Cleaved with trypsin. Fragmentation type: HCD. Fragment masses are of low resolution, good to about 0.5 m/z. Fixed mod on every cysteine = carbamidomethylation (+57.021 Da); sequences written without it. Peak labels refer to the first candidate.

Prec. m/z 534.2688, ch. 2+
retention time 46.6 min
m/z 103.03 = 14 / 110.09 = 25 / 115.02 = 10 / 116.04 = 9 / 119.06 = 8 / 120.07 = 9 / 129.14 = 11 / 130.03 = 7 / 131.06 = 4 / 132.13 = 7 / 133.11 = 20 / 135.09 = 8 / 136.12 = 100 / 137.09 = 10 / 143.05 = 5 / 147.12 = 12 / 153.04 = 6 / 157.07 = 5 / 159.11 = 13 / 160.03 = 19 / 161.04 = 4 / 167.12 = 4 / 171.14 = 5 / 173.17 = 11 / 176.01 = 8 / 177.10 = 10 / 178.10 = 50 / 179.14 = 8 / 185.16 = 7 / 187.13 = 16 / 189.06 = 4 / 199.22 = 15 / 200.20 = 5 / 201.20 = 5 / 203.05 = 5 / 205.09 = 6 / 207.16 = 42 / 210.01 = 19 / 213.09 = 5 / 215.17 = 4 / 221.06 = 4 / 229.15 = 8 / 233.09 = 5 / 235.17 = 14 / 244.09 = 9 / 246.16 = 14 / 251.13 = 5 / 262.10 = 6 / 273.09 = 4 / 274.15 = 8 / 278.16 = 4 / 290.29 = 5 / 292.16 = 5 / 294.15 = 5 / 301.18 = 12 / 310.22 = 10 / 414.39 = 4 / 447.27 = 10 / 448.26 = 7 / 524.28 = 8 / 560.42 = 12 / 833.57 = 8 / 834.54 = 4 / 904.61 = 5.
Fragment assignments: 110.09 [imm. H] | 129.14 [y1-18] | 147.12 [y1] | 159.11 [imm. W] | 207.16 [a2] | 235.17 [b2] | 292.16 [y2-18] | 294.15 [a3] | 310.22 [y2] | 447.27 [y3] | 560.42 [y4] | 833.57 [y6] | 834.54 [y6 13C] | 904.61 [y7]
Sequences that fit: {"YASWIHYK": "90%"}
Mods: none
Cleavage: one end was not made by the enzyme